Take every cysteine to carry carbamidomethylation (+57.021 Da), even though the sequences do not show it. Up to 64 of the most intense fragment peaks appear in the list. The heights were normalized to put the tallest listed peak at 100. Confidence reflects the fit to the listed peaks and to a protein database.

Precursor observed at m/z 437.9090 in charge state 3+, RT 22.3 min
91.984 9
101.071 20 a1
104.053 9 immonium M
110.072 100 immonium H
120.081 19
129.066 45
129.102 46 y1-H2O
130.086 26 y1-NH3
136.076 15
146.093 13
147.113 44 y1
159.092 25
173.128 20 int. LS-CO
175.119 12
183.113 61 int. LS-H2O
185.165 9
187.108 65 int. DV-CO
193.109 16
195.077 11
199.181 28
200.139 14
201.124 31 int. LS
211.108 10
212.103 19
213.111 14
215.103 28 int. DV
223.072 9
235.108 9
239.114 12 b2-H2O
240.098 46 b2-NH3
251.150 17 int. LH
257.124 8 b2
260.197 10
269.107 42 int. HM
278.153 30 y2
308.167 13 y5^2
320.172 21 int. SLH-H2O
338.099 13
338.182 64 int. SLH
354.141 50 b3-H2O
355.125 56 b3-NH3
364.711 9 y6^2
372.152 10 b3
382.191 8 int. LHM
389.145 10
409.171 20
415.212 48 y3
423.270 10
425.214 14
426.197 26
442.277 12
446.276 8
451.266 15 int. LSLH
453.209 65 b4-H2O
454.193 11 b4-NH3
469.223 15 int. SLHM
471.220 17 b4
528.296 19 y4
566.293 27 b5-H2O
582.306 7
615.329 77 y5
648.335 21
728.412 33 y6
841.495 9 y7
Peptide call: QQDVLLSLHMK
How sure: 99%
Alternatives: none in contention
Mods: none
Elemental formula: C57H98N16O17S
Error: +2.7 ppm
Explained intensity: 73%
Observed mass: 1310.705 Da

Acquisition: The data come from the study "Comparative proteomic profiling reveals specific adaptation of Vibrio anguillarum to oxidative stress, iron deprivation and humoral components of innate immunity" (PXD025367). Organism(s): Vibrio anguillarum. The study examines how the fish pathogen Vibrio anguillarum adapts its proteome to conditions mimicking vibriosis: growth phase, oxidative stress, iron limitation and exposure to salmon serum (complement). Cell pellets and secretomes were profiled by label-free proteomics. Cleavage enzyme: trypsin. The mass spectrometer used was Q Exactive, with HCD as the fragmentation method.